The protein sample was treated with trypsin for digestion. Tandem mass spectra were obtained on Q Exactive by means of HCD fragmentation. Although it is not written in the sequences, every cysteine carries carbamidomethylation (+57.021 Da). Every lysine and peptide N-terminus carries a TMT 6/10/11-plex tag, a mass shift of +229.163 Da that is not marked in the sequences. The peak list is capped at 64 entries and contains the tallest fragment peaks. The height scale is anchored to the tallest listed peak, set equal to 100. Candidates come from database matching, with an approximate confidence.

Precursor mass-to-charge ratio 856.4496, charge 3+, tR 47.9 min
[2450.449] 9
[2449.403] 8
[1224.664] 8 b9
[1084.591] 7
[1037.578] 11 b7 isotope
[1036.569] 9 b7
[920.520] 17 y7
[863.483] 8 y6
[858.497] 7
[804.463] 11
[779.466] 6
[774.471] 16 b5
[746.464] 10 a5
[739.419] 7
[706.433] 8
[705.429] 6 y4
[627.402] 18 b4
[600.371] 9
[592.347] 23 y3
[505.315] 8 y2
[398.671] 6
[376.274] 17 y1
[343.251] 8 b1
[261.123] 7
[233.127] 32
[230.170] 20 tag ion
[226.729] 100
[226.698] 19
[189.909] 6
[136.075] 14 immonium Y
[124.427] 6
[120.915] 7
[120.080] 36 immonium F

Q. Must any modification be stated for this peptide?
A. Nope.

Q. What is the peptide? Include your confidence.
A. LGINFFDTSPYYGGTLSEK - 99%